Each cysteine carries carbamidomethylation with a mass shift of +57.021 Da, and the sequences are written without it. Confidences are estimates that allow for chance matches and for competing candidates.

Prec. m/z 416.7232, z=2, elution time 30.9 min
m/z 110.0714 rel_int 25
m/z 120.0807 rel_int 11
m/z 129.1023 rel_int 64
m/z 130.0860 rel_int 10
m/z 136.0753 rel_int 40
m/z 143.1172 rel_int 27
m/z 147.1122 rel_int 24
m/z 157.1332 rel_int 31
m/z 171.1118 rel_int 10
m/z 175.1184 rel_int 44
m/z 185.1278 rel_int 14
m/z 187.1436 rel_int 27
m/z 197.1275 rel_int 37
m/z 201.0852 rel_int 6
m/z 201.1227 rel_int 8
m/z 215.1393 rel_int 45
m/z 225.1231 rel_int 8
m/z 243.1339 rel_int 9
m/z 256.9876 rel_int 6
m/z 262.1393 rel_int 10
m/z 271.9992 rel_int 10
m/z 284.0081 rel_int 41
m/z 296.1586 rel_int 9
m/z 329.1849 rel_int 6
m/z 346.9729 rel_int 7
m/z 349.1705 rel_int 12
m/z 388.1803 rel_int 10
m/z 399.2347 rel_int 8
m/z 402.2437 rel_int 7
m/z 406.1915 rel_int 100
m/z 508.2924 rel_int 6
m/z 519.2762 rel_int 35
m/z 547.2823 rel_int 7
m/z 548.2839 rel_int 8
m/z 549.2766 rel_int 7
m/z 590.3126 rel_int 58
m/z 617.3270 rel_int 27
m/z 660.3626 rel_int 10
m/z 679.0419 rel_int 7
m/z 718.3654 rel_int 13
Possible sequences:
* ELALGSN(+0.98)K (prob. 99%)
Mods: deamidation on N7
Mass error: -2.3 ppm
Bonds covered: 6 of 7
Protein match: Ribonuclease inhibitor (RNH1, P13489)
Location: 231-238
Organism: Homo sapiens
Precursor neutral mass: 831.432 Da
Stretches of unproven order: E1-L2
Fragment assignments:
129.1023	y1-H2O
130.0860	y1-NH3
147.1122	y1
215.1393	a2
225.1231	b2-H2O
243.1339	b2
262.1393	y2
296.1586	b3-H2O
349.1705	y3
388.1803	y4-H2O
406.1915	y4
519.2762	y5
590.3126	y6

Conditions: Source organism: Homo sapiens. Digested with trypsin. The fragmentation method was HCD.